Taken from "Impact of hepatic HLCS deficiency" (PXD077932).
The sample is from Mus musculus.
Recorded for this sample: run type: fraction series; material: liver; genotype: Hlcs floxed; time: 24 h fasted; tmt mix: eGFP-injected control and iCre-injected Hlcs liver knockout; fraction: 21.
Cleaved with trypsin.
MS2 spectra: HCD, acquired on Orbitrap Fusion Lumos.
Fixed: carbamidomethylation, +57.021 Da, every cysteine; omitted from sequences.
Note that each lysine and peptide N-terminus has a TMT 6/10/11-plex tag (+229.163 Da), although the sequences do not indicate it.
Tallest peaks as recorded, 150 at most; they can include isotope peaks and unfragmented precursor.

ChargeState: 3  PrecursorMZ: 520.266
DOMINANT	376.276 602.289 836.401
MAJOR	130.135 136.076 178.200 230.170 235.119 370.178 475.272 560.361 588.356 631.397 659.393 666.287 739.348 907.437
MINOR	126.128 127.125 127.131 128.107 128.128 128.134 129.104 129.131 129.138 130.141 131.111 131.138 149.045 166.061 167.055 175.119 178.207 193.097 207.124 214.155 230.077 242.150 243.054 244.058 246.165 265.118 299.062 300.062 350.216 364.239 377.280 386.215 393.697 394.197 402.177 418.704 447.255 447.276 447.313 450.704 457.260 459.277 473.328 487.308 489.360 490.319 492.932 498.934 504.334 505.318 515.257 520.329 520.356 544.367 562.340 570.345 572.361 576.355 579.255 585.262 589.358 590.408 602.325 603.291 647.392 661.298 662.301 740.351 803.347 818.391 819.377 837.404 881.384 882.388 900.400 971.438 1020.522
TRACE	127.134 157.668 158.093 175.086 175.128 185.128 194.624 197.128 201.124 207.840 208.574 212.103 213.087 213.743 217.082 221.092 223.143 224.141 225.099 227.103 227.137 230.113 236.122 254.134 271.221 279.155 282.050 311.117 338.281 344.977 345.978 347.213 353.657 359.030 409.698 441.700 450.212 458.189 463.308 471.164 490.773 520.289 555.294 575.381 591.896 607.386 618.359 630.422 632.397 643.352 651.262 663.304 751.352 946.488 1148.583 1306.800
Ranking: unidentified
Measured neutral mass: 1557.776 Da